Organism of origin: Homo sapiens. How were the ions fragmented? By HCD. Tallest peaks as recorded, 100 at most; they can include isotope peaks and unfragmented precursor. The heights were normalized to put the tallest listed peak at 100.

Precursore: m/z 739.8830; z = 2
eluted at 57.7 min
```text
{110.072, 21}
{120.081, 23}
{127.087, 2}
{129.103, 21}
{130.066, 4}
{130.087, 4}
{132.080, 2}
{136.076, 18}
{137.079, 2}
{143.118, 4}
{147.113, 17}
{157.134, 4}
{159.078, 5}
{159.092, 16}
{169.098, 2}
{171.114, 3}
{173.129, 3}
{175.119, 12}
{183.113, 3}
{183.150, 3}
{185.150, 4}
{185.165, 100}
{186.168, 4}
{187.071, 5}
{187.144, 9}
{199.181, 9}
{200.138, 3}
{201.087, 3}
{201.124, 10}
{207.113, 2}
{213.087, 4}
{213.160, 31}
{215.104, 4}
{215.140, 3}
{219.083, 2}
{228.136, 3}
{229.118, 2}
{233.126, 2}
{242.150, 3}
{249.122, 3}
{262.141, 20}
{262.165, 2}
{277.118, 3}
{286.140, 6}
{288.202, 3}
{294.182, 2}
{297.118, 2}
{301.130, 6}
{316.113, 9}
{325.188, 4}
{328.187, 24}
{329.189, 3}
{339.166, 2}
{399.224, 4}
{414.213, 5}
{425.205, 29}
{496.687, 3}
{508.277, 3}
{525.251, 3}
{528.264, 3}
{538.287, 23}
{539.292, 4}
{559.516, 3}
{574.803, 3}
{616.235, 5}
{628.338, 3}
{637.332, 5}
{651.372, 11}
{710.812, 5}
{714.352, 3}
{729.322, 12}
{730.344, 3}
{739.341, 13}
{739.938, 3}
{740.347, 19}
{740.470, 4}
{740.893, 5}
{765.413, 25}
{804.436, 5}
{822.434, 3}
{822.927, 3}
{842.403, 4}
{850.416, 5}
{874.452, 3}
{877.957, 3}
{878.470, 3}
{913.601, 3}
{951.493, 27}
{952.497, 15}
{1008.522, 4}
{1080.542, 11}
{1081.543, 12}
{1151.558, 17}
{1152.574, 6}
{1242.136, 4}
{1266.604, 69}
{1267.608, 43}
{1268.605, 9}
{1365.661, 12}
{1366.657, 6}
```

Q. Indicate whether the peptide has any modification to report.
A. No.

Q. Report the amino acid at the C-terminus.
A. Lysine, written K.

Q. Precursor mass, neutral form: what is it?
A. Take the m/z, subtract 1.00728, multiply what remains by 2, and you get 1477.751 Da.

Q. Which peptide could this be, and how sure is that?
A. IVDAEWNILYDK
Certainty: firm

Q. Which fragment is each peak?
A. y1-H2O = 129.103; y1-NH3 = 130.087; Y immonium = 136.076; Y immonium+i = 137.079; y1 = 147.113; int. DA-CO = 159.078; W immonium = 159.092; a2 = 185.165; a2+i = 186.168; int. DA = 187.071; int. NI-CO = 200.138; int. AE = 201.087; b2 = 213.160; int. VD = 215.104; int. NI = 228.136; y2 = 262.141; int. VDA = 286.140; int. WN = 301.130; int. DAE = 316.113; b3 = 328.187; b3+i = 329.189; b4 = 399.224; int. WNI = 414.213; y3 = 425.205; b5 = 528.264; y4 = 538.287; y4+i = 539.292; y5 = 651.372; b6 = 714.352; y6 = 765.413; y7 = 951.493; y7+i = 952.497; y8 = 1080.542; y8+i = 1081.543; y9 = 1151.558; y10 = 1266.604; y10+i = 1267.608; y10+2i = 1268.605; y11 = 1365.661; y11+i = 1366.657

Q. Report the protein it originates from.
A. T-complex protein 1 subunit eta (CCT7, Q99832), residues 266 to 277.

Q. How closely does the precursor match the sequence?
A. The calculated m/z comes out at 739.8799, for an error of +4.2 ppm.